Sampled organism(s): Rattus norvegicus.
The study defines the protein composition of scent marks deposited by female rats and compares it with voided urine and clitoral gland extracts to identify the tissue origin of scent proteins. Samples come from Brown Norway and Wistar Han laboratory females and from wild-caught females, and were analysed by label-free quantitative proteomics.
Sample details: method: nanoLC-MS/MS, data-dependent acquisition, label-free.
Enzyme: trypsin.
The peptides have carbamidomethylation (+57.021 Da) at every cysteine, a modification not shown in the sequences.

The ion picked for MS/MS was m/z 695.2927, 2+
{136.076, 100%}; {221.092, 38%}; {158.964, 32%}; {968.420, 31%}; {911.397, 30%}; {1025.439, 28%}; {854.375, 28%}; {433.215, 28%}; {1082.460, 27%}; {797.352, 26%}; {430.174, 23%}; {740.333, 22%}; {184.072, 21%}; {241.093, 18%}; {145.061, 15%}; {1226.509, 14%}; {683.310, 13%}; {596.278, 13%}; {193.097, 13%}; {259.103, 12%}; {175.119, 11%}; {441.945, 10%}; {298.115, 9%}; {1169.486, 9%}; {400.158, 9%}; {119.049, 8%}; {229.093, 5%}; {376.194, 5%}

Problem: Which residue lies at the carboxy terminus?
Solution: Arginine (R).

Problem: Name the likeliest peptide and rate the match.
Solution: YGSGGGGGGGSYGGGSR
Confidence: confident

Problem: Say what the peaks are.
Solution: Y immonium 136.076, b2+ 221.092, y12+ 968.420, y11+ 911.397, y13+ 1025.439, y10+ 854.375, y5+ 433.215, y14+ 1082.460, y9+ 797.352, y8+ 740.333, int(GS) 145.061, y16+ 1226.509, y7+ 683.310, y6+ 596.278, a2+ 193.097, int(GSGG) 259.103, y1+ 175.119, y15+ 1169.486, int(GGGG) 229.093, y4+ 376.194

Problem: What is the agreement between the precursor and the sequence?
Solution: The m/z calculates to 695.2925, so the error is +0.2 ppm.

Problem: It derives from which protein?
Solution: Keratin, type II cytoskeletal 1 (Kb1, A6KCR5), residues 272 to 288 (not unique: other genes encoding it, 1).

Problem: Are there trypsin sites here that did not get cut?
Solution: No, none.